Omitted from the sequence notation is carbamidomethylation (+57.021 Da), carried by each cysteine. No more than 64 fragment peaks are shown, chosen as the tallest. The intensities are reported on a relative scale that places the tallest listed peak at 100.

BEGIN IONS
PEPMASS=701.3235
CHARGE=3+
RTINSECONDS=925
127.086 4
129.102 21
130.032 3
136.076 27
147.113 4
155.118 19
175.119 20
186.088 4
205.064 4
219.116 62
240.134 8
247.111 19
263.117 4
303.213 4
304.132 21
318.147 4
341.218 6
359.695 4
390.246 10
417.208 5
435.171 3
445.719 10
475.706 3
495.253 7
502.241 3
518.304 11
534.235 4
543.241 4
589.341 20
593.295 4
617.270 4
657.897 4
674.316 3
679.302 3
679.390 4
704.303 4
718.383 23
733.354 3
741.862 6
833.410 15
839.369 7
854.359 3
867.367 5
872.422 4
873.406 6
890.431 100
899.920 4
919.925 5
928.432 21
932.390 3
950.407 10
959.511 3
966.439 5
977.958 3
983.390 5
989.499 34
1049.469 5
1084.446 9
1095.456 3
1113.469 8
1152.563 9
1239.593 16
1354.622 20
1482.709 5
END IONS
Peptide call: M(ox)VGMGQKDSYVGDEAQSKR (confidence 99%)
Chemical formula: C85H140N26O32S2 | Calculated monoisotopic mass: 2100.9568 Da | Precursor error: -3.9 ppm | Explained intensity: 79%
Peak annotations:
  175.119 y1
  303.213 y2
  390.246 y3
  518.304 y4
  589.341 y5
  718.383 y6
  359.695 y6(2+)
  833.410 y7
  417.208 y7(2+)
  890.431 y8
  445.719 y8(2+)
  989.499 y9
  495.253 y9(2+)
  1152.563 y10
  1239.593 y11
  1354.622 y12
  1482.709 y13
  741.862 y13(2+)
  899.920 y16(2+)
  928.432 y17(2+)
  977.958 y18(2+)
  247.111 b2
  304.132 b3
  435.171 b4
  950.407 b9
  475.706 b9(2+)
  1113.469 b10
  872.422 y8-H2O
  873.406 y8-NH3
  733.354 y13-NH3(2+)
  919.925 y17-NH3(2+)
  240.134 b3-CH4SO
  932.390 b9-H2O
  1049.469 b10-CH4SO
  1095.456 b10-H2O
  219.116 a2
  186.088 internal-GQ
  136.076 imm. Y

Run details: Organism of origin: Homo sapiens. Recorded for this sample: clinical group: histologically normal; time: adult; material: natural killer cells; extract: basic reversed-phase peptide fractionation; method: basic reversed-phase fractionation, LTQ Orbitrap Elite; fraction: 15. Acquired with HCD fragmentation.